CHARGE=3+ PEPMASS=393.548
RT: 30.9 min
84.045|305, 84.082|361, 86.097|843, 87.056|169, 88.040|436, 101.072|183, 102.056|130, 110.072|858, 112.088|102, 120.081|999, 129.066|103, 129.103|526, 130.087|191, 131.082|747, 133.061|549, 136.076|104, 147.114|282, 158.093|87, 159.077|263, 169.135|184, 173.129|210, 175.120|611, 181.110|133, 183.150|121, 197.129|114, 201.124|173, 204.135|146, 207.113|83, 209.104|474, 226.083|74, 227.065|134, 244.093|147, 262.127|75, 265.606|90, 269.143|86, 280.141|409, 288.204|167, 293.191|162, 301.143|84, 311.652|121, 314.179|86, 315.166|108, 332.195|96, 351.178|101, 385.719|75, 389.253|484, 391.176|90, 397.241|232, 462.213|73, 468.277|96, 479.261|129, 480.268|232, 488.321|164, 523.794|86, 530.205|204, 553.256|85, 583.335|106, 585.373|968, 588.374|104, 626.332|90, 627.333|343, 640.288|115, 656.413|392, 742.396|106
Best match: DQAAHAPVTLR (confidence 0.99)
Modifications: none | Theoretical neutral mass: 1177.6204 Da | Share of listed intensity explained: 45% | Backbone bonds with an ion: 8 of 10 | From protein: Galectin-12 (LGALS12, Q96DT0) | Location: 245-255 | Species: Homo sapiens | Measured neutral mass: 1177.622 Da
Marked peaks: immonium Q-NH3 = 84.045, immonium L/I = 86.097, a1 = 88.040, immonium Q = 101.072, immonium H = 110.072, immonium R-NH3 = 112.088, y1-NH3 = 158.093, y1 = 175.120, b2-H2O = 226.083, b2-NH3 = 227.065, b2 = 244.093, internal-AAH = 280.141, y2 = 288.204, y5++ = 293.191, internal-AAHA = 351.178, y3 = 389.253, y7++ = 397.241, y9++ = 468.277, y4 = 488.321, y10-NH3++ = 523.794, y5 = 585.373, y6 = 656.413

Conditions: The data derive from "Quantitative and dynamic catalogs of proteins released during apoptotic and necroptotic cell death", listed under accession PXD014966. Sample organism: Homo sapiens. Digested with trypsin. Fragmentation was done with HCD.